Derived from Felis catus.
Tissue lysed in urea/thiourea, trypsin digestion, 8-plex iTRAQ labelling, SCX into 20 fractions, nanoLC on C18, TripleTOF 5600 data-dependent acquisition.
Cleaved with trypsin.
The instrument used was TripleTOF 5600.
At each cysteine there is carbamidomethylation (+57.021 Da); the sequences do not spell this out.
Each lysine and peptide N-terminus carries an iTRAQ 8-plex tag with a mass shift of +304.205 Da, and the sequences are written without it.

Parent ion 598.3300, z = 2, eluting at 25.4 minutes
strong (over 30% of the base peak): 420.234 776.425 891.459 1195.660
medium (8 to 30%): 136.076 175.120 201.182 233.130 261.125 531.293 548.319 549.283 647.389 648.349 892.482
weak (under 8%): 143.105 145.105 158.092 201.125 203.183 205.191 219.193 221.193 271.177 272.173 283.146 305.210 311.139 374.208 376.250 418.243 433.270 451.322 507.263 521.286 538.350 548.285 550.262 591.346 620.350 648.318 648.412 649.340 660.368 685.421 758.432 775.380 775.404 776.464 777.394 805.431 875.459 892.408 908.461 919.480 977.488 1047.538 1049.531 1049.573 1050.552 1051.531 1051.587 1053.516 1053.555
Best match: DEVPYLR (confidence 99%)
Explained intensity: 57% | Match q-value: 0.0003 | Species: Felis catus | Measured neutral mass: 1194.645 Da | Residues whose order the peaks leave open: P4-Y5
Explained peaks:
175.120	y1+
548.319	y4+
647.389	y5+
776.425	y6+
420.234	b1+
549.283	b2+
648.349	b3+
908.461	b5+
158.092	y1-NH3+
271.177	y2-NH3+
531.293	y4-NH3+
758.432	y6-H2O+
521.286	a2+
620.350	a3+
1195.660	parent+
374.208	internal PYL
136.076	Imm-Y
305.210	cleaved tag